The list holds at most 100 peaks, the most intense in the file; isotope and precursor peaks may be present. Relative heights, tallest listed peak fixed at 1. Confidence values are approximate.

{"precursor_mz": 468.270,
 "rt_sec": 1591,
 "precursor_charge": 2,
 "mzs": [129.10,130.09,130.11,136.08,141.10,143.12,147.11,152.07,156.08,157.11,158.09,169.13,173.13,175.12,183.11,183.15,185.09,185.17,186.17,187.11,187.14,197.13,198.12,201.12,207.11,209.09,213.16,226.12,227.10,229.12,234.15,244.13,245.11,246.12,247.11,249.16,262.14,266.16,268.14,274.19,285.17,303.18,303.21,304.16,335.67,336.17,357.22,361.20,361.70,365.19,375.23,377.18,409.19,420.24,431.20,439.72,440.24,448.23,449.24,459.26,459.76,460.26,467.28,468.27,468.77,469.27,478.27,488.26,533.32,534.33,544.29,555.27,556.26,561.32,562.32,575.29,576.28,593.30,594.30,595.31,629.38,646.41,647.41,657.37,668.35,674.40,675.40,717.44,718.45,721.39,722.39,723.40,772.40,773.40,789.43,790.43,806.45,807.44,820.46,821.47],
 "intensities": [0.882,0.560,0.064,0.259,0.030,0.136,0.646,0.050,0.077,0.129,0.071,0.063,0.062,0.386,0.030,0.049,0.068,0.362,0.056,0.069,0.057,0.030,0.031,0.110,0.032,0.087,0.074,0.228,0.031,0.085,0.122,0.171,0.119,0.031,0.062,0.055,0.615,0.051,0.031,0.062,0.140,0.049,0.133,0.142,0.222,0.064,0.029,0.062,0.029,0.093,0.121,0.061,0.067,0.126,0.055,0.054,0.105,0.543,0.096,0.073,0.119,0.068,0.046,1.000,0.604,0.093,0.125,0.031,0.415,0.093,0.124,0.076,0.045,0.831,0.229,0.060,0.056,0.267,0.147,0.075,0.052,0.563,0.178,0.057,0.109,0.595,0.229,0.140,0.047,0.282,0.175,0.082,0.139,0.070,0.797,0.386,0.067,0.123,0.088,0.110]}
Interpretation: RQYLLDK
ID confidence: 98%
Calculated monoisotopic mass: 934.5236 Da | Explained intensity: 65% | Bond coverage: 5 of 6 | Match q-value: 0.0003 | Organism: Homo sapiens
Ions assigned:
y1 +K: 147.11
y2 +D: 262.14
y3 +L: 375.23
b2 +RQ: 285.17
b3 +Y: 448.23
b4 +L: 561.32
b5 +L: 674.40
b6 +D: 789.43
y1-H2O: 129.10
y1-NH3: 130.09
y2-H2O: 244.13
y2-NH3: 245.11
y3-H2O: 357.22
b2-NH3: 268.14
b3-NH3: 431.20
b4-NH3: 544.29
b5-NH3: 657.37
b6-NH3: 772.40
a3: 420.24
a4: 533.32
a5: 646.41
precursor-H2O(2+): 459.26
precursor(2+): 468.27
int(LD-CO): 201.12
int(LD): 229.12
immonium Y: 136.08
y1-H2O isotope: 130.11
b3 isotope: 449.24
precursor(2+) isotope: 468.77
precursor(2+) 2nd isotope: 469.27
a4 isotope: 534.33
b4 isotope: 562.32
a5 isotope: 647.41
b5 isotope: 675.40
b6-NH3 isotope: 773.40
b6 isotope: 790.43

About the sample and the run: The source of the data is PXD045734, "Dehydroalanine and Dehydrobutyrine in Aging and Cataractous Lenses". Source organism: Homo sapiens. Conditions of this sample: material: lens fiber cells; extract: urea-insoluble fraction; lens region: inner nucleus. Enzyme used for proteolysis: trypsin. Measured on Q Exactive (HCD).